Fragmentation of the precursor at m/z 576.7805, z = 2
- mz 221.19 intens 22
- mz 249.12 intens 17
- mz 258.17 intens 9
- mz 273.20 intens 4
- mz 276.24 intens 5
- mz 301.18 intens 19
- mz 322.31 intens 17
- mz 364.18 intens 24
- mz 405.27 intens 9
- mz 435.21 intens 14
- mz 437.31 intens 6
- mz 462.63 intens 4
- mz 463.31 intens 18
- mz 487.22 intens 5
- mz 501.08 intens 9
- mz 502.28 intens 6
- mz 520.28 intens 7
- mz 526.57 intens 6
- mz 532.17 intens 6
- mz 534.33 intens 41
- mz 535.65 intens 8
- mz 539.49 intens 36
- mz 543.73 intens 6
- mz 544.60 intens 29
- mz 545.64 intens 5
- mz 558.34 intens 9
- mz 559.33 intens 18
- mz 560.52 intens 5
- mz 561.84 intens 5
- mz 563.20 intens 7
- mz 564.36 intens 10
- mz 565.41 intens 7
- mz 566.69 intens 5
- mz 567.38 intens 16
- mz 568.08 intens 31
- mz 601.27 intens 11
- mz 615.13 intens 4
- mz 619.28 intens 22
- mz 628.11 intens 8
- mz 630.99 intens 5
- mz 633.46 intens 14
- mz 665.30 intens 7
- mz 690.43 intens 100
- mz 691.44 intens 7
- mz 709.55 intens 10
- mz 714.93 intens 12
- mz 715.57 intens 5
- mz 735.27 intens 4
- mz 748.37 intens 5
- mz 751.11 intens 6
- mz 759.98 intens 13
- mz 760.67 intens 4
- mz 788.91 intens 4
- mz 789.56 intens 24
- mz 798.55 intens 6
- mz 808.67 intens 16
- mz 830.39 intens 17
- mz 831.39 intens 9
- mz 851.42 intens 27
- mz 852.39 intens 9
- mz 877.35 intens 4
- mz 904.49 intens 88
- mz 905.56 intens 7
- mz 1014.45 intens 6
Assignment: TFDVGVEETR (99%)
Modified residues: none; Calculated mass: 1151.5459 Da; Explained intensity: 52%; Cleavages seen: 7 of 9; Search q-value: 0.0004; Residues the ladder does not order: T1-F2, T9-R10
Peak annotations: 276.24 = y2 | 405.27 = y3 | 534.33 = y4 | 633.46 = y5 | 690.43 = y6 | 789.56 = y7 | 904.49 = y8 | 249.12 = b2 | 364.18 = b3 | 463.31 = b4 | 520.28 = b5 | 619.28 = b6 | 748.37 = b7 | 877.35 = b8 | 258.17 = y2-18 | 221.19 = a2 | 435.21 = a4 | 568.08 = precursor-18^2 | 691.44 = y6 iso1 | 905.56 = y8 iso1

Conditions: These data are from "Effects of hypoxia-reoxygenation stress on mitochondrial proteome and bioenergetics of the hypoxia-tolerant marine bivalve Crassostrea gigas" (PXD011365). This sample is of Magallana gigas origin. Enzyme: trypsin. Fragmentation type: CID. Expect fragment mass errors of up to 0.5 m/z.